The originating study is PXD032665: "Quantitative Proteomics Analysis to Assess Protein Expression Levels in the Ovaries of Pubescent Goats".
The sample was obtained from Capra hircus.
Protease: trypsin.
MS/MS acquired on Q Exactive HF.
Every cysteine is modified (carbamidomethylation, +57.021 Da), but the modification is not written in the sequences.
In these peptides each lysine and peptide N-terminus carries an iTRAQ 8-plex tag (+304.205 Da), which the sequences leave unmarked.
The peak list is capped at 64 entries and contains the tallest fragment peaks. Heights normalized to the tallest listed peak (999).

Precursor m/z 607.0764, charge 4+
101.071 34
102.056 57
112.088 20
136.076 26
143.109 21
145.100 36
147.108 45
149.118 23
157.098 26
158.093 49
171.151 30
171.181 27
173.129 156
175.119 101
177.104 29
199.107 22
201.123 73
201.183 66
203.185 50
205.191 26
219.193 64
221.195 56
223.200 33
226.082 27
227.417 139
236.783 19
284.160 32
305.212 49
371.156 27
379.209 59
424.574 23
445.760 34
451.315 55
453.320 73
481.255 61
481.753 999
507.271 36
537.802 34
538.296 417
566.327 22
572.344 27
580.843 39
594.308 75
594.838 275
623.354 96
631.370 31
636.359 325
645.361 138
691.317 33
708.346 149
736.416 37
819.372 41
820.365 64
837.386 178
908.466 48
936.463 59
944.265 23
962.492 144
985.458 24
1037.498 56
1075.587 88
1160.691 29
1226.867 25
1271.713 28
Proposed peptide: MRPASDILTVTVENSQGFR
Match confidence: 99%
Mods: only the fixed ones
Matched intensity: 73%
Protein: Uncharacterized protein (LOC102189753, A0A452FKE5)
Organism: Capra hircus
Explained peaks: immonium Q at 101.071, immonium E at 102.056, immonium R-NH3 at 112.088, y(1)-NH3 at 158.093, internal TV-CO at 173.129, y(1) at 175.119, internal TV at 201.123, tag ion at 305.212, internal PASD at 371.156, y(3) at 379.209, b(6) 2+ at 481.753, y(4) at 507.271, b(7) 2+ at 538.296, y(5) at 594.308, b(8) 2+ at 594.838, b(9)-H2O 2+ at 636.359, b(9) 2+ at 645.361, y(6)-NH3 at 691.317, y(6) at 708.346, b(11)-H2O 2+ at 736.416, y(7)-H2O at 819.372, y(7)-NH3 at 820.365, y(7) at 837.386, y(17)-H2O 2+ at 908.466, y(8) at 936.463, b(6) at 962.492, y(9) at 1037.498, b(7) at 1075.587, b(9)-H2O at 1271.713